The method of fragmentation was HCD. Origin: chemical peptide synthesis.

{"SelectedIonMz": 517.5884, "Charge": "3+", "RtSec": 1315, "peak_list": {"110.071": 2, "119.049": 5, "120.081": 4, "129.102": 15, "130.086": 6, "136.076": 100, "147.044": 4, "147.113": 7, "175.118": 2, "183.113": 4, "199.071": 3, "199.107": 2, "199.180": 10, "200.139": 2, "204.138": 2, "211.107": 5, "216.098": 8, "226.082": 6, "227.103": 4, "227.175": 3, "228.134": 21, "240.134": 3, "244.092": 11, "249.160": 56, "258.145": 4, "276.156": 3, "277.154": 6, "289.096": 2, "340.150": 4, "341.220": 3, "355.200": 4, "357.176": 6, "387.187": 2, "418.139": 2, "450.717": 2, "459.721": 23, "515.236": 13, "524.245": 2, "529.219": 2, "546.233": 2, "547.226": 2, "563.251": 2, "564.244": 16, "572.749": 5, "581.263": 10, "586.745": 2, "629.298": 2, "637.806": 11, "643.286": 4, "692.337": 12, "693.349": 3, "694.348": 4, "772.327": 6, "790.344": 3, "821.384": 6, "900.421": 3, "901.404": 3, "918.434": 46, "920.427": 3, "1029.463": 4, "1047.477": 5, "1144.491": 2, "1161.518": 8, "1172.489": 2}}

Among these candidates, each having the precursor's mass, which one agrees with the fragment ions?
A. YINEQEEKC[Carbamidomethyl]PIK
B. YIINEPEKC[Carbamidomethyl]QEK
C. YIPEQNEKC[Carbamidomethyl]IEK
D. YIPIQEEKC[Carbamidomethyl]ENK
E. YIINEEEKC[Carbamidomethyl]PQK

B; YIINEPEKC[Carbamidomethyl]QEK. Totals of matched b and y ions: 4 for A, 14 for B, 5 for C, 4 for D and 10 for E.

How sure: 0.99
Annotated peaks:
129.102: y1-H2O
130.086: y1-NH3
136.076: Imm-Y
147.113: y1
199.107: int(EP-CO)
199.180: int(II-CO)
200.139: int(IN-CO)
216.098: int(NE-CO)
226.082: int(NE-H2O)
227.103: int(EP)
227.175: int(II)
228.134: int(IN)
244.092: int(NE)
249.160: a2
258.145: y2-H2O
276.156: y2
277.154: b2
289.096: int(C[Carbamidomethyl]Q)
341.220: int(IIN)
355.200: int(PEK)
357.176: int(INE)
387.187: y3-NH3
418.139: int(C[Carbamidomethyl]QE)
450.717: y7-H2O(2+)
459.721: y7(2+)
515.236: y8-H2O(2+)
524.245: y8(2+)
546.233: y4-H2O
564.244: y4
572.749: y9-NH3(2+)
581.263: y9(2+)
629.298: b10-H2O(2+)
637.806: y10(2+)
643.286: int(PEKC[Carbamidomethyl]Q)
692.337: y5
694.348: y11(2+)
772.327: int(PEKC[Carbamidomethyl]QE)
821.384: y6
900.421: y7-H2O
901.404: y7-NH3
918.434: y7
1029.463: y8-H2O
1047.477: y8
1144.491: y9-NH3
1161.518: y9